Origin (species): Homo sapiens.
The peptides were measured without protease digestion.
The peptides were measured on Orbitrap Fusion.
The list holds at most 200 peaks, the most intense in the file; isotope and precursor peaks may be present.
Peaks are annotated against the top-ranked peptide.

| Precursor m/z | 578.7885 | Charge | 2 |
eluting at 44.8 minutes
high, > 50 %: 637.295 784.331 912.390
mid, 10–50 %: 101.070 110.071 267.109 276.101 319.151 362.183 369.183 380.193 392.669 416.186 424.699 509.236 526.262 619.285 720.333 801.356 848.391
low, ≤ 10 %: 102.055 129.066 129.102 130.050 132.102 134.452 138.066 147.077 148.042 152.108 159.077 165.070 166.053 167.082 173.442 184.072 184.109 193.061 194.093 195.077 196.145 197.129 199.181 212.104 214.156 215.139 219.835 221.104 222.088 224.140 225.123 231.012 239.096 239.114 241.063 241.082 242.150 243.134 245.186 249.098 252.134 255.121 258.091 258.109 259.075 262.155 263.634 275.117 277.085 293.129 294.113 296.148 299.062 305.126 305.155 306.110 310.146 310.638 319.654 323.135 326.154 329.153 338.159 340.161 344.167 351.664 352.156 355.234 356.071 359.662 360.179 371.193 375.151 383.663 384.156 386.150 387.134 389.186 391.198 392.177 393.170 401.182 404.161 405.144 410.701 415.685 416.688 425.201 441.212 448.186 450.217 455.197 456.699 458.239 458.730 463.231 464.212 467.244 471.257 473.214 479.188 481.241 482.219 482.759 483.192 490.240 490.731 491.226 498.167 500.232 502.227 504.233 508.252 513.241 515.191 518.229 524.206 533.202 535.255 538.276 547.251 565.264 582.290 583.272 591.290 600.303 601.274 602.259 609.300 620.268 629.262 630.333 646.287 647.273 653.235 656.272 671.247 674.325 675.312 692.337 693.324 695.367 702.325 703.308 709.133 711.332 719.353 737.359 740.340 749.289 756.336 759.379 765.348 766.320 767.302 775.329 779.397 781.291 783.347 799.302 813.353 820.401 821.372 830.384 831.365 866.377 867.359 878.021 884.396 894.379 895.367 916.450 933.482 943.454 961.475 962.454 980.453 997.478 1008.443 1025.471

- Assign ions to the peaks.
  y1 +I 132.102, y2 +L 245.186, b2 +HE 267.109, b3 +L 380.193, b4 +E 509.236, b4²⁺ 255.121, b5 +Q 637.295, b5²⁺ 319.151, b6 +M[Oxidation] 784.331, b6²⁺ 392.669, b7 +Q 912.390, b7²⁺ 456.699, b8 +L 1025.471, b8²⁺ 513.241, y3-H2O 355.234, y6-H2O 759.379, b2-H2O 249.098, b3-H2O 362.183, b4-H2O 491.226, b5-H2O 619.285, b5-NH3 620.268, b5-H2O²⁺ 310.146, b5-NH3²⁺ 310.638, b6-CH4SO 720.333, b6-H2O 766.320, b6-NH3 767.302, b6-H2O²⁺ 383.663, b6-NH3²⁺ 384.156, b7-CH4SO 848.391, b7-H2O 894.379, b7-NH3 895.367, b7-NH3²⁺ 448.186, b8-CH4SO 961.475, b8-NH3 1008.443, b8-H2O²⁺ 504.233, a2 239.114, a4 481.241, a5 609.300, a6 756.336, a7 884.396, a8 997.478, int QL-CO 214.156, int EL-CO 215.139, int EL-H2O 225.123, int QL 242.150, int EL 243.134, int EQ 258.109, int QM[Oxidation] 276.101, int LEQ 371.193, int EQM[Oxidation]-H2O 387.134, int M[Oxidation]QL 389.186, int QM[Oxidation]Q 404.161, int EQM[Oxidation] 405.144, int LEQM[Oxidation] 518.229, int EQM[Oxidation]Q 533.202, imm Q 101.070, imm E 102.055, imm H 110.071, b5²⁺ iso1 319.654, b6²⁺ iso1 393.170

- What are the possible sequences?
  HELEQM[Oxidation]QLI
Match confidence: almost certain
Lower-ranked matches: nothing close

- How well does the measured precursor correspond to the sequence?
  The calculated m/z comes out at 578.7870, for an error of +2.6 ppm.

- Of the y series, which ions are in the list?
  y1 and y2.

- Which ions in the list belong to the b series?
  b2, b3, b4, b5, b6, b7 and b8.